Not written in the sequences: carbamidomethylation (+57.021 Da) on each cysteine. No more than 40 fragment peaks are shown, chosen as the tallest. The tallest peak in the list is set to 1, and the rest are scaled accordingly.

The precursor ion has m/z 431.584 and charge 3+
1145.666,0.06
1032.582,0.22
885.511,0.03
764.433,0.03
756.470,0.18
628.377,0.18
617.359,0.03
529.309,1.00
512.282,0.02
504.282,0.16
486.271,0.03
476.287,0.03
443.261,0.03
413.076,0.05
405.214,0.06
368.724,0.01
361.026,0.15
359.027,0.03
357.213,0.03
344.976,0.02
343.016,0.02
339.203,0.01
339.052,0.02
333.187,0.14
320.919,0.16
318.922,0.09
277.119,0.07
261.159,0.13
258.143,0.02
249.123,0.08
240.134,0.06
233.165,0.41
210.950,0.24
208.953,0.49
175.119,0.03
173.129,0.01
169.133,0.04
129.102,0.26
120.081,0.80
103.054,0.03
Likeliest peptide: FLFEKVPVGTR
Assignment confidence: 0.99
Molecular formula: C62H97N15O15
Explained intensity: 69%
Backbone bonds with an ion: 8 of 10
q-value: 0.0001
Protein: Probable L,D-transpeptidase YbiS (ybiS, P0AAY0)
Protein's organism: Escherichia coli
Observed mass: 1291.730 Da
Peak annotations: y1+ at 175.12; y3+ at 333.19; y5+ at 529.31; y6+ at 628.38; y7+ at 756.47; y8+ at 885.51; y8++ at 443.26; y9+ at 1032.58; y10+ at 1145.67; b2+ at 261.16; b6+ at 764.43; y5-NH3+ at 512.28; a2+ at 233.17; internal EK-H2O at 240.13; internal FE-CO at 249.12; internal EK at 258.14; internal FE at 277.12; internal EKV-H2O at 339.20; internal EKV at 357.21; internal FEK at 405.21; internal FEKV at 504.28; immonium F at 120.08

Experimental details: Source species: Escherichia coli. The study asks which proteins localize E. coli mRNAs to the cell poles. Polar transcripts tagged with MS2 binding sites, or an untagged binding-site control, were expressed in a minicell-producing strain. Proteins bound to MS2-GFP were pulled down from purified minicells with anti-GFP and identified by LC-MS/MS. Protein digestion was performed with trypsin. The instrument used was Q Exactive Plus. The peak lists were processed by MaxQuant, which moves fragments of known charge to their 1+ m/z.